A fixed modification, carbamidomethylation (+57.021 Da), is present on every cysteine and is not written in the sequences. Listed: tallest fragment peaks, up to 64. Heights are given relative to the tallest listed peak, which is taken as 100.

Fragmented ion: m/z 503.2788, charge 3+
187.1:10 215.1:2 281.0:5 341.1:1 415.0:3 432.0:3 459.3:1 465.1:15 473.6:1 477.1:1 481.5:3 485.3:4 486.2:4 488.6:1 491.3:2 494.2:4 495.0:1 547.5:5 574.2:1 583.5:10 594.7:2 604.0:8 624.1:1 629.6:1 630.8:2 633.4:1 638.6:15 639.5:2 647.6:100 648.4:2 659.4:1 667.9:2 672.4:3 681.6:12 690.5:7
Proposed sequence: DVSIFRSERGLTK (0.99)
Precursor mass error: -0.6 ppm
Matched intensity: 71%
Cleavages seen: 4 of 12
Protein match: Iron-sulfur cluster assembly protein SufB (sufB, O32162)
Protein positions: 19-31
Species: Bacillus subtilis
Order not fixed by the main ion series: D1-V2, F5-T12
Marked peaks:
647.6,y11++
638.6,y11-H2O++
465.1,y12+++ or y8-H2O++
681.6,b12++
187.1,a2+
604.0,y10++
547.5,y9++
672.4,b12-H2O++
215.1,b2+

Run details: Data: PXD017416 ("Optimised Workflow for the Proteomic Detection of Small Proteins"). Species sampled: Bacillus subtilis subsp. subtilis str. 168. Conditions of this sample: strain: 168 trp+; material: cells; extract: Lys-C digest; method: LTQ Orbitrap Elite, CID. Fragmentation was carried out by CID. Fragments were measured at unit resolution, so match them within 0.5 m/z.